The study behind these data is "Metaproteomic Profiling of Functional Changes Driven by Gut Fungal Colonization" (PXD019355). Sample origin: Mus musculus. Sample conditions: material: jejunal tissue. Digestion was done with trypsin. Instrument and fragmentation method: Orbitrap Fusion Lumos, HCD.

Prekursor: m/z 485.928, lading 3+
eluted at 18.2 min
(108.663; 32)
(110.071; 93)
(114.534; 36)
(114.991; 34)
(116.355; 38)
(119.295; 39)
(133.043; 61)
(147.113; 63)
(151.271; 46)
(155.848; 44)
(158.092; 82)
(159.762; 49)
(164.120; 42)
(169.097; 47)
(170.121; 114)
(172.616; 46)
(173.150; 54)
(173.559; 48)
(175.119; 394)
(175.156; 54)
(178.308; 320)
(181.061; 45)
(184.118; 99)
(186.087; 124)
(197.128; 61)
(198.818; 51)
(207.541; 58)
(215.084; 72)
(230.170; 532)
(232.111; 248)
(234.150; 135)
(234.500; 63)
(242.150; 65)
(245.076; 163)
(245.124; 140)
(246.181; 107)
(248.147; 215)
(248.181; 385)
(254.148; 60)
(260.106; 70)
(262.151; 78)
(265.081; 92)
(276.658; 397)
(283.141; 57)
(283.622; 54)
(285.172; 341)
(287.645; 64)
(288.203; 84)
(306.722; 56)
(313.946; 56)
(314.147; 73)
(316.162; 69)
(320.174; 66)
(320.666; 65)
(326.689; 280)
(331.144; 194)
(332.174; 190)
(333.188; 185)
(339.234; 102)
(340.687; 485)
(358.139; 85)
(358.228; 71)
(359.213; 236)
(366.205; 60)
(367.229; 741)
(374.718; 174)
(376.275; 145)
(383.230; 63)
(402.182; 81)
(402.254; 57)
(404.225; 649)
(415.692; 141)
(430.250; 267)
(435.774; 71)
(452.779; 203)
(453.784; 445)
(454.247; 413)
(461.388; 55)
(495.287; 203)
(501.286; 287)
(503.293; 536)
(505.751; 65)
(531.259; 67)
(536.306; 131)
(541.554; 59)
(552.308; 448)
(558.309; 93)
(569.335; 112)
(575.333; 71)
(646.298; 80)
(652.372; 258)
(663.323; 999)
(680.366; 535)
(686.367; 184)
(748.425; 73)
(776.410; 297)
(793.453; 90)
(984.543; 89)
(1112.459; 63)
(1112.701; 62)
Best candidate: (+229.16)-HQGQIC(+57.02)VAASR - firm
Monoisotopic mass: 1454.7615 Da
Share of listed intensity explained: 54%
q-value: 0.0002
Protein: Aldehyde dehydrogenase, cytosolic 1 (Aldh1a7, O35945)
Species: Mus musculus
Neutral mass: 1454.762 Da
Cleavage: one end was not made by the enzyme
Interpreted peaks: 110.071 Imm-H; 133.043 Imm-C(cam); 158.092 y1-NH3; 175.119 y1; 184.118 b1++; 186.087 QG internal; 230.170 intact tag; 232.111 C(+57.02)V-CO internal; 242.150 QI internal; 245.124 y2-NH3; 248.147 b2++; 260.106 C(+57.02)V internal; 262.151 y2; 276.658 b3++; 314.147 QGQ internal; 316.162 y3-NH3; 331.144 C(+57.02)VA internal; 332.174 b4-NH3++; 333.188 y3; 339.234 a1; 340.687 b4++; 367.229 b1; 402.182 QIC(+57.02) internal; 404.225 y4; 495.287 b2; 503.293 y5; 552.308 b3; 646.298 y6-NH3; 652.372 a4; 663.323 y6; 680.366 b4; 776.410 y7; 793.453 b5